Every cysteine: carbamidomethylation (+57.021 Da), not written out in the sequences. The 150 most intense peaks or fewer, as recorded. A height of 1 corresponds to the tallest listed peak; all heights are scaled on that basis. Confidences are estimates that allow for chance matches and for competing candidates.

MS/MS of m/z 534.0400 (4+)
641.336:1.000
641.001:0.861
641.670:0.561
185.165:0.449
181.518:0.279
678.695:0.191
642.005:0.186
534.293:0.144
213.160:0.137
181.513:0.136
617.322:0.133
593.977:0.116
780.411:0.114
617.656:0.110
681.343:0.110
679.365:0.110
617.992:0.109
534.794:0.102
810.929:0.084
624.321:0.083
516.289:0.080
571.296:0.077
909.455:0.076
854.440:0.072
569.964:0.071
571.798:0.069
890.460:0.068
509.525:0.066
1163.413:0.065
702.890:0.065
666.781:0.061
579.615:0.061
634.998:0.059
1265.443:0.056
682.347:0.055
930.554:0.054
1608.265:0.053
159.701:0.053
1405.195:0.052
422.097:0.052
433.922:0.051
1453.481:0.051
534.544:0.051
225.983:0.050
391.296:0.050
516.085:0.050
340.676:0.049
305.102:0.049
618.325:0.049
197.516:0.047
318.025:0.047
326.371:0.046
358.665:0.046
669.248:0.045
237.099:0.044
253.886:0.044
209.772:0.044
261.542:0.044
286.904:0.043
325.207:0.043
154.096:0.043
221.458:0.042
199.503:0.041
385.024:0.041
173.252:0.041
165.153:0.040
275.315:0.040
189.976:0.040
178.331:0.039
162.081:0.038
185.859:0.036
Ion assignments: {"624.321": "y5", "681.343": "y6", "780.411": "y7", "909.455": "y8", "702.890": "y13++", "810.929": "y15++", "854.440": "y16++", "569.964": "y16+++", "617.322": "y18+++", "641.001": "y19+++", "678.695": "y20+++", "213.160": "b2", "185.165": "a2", "617.656": "y18+++ M+1", "617.992": "y18+++ M+2", "618.325": "y18+++ M+3", "641.336": "y19+++ M+1", "641.670": "y19+++ M+2", "642.005": "y19+++ M+3", "682.347": "y6 M+1"}
Interpretation: VIAAASSEKAPAKEVGSPQHR
ID confidence: very high
Alternatives: n/a
Mods: none | Error: -1.4 ppm | Intensity explained: 59% | Observed mass: 2132.131 Da

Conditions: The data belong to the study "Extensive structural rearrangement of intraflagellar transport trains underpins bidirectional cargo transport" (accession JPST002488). The analysed material came from Chlamydomonas reinhardtii. Sample details: strain: CC-4422 (dhc1b-3, mt+); genotype: dhc1b-3 temperature-sensitive dynein-2 heavy chain mutant; material: cilia; treatment: 34 °C for 10 hours, in situ DSSO cross-linking; medium: Tris-acetate-phosphate (TAP); extract: DSSO cross-linked peptides, size exclusion chromatography fraction; fraction: SEC C4. The peptides come from proteins digested with trypsin. MS used: Orbitrap Eclipse.